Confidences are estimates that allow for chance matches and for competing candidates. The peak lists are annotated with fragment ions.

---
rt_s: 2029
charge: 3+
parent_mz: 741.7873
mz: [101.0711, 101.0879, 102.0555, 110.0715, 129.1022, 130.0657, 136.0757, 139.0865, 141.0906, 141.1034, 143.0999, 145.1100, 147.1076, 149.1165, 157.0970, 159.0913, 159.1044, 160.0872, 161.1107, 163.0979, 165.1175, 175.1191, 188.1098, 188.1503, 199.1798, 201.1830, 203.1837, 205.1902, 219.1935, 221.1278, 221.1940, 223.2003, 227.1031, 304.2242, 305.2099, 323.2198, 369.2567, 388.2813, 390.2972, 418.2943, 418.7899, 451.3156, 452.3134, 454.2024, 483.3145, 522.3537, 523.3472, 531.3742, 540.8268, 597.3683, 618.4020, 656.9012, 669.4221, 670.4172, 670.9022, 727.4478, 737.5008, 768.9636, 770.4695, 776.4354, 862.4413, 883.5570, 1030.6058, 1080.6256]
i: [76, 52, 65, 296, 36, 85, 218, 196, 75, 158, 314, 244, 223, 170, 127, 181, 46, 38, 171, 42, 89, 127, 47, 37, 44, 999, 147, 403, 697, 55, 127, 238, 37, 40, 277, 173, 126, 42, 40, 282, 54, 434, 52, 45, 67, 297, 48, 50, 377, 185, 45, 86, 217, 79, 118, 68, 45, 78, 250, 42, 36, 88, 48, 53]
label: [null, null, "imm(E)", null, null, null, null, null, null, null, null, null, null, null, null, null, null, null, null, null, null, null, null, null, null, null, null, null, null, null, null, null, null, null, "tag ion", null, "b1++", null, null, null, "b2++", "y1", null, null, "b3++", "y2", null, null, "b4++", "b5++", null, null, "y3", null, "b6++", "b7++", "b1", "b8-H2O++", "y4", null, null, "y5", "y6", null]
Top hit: (itraq8)-K(itraq8)VEDLFLTFAK(itraq8)
Reliability: 0.99
PTMs: an iTRAQ 8-plex tag on the N-terminus, an iTRAQ 8-plex tag on K1 and an iTRAQ 8-plex tag on K11
Error: -1.9 ppm
Measured neutral mass: 2222.340 Da
Order taken from the database: none

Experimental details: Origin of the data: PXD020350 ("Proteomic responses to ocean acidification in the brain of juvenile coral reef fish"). Organism(s): Acanthochromis polyacanthus. Experimental condition: material: whole brain; time: juvenile, 5 weeks old; extract: protein, tryptic peptides, SCX fractionated; mixed channels: control and elevated CO2 (short-term, long-term, inter-generational) for sensitive and tolerant parental phenotypes. Cleaved with trypsin. The instrument was Q Exactive HF.